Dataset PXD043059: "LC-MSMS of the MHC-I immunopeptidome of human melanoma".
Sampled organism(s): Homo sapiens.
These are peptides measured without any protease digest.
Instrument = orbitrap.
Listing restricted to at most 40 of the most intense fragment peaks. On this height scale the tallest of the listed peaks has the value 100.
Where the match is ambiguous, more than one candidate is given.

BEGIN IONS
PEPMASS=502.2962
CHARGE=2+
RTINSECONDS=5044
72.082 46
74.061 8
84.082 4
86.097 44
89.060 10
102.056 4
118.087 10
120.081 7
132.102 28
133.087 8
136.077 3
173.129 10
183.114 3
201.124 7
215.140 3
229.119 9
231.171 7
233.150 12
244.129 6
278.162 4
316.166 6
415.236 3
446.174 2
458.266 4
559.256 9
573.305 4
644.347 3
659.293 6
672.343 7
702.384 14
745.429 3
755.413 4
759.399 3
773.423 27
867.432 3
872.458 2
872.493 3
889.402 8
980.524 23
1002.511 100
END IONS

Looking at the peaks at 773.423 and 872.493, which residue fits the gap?
Observed 99.070, residue mass 99.068, matched to valine (V).

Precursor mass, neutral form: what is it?
Using (m/z − 1.00728) × 2, the mass is 1002.578 Da.

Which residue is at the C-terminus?
Leucine or isoleucine, L/I.

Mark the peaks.
y1 +I = 132.10, y2 +V = 231.17, b4 = 458.27, b5^2+ +P = 278.16, b6 +F = 702.38, b7 +A = 773.42, b8 +V = 872.49, b7-18 = 755.41, a7 = 745.43, SI-28 internal = 173.13, SI-18 internal = 183.11, SI internal = 201.12, PFA internal = 316.17, PFAV internal = 415.24, immonium V = 72.08, immonium K-17 = 84.08, immonium L/I = 86.10, immonium E = 102.06, immonium F = 120.08

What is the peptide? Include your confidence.
KESIPFAVI (confidence 0.85); or IVDGAVFAVL (confidence 0.15)

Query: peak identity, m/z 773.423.
The ion observed at m/z 773.423 is b7. It represents the first 7 residues (KESIPFA), charge 1+.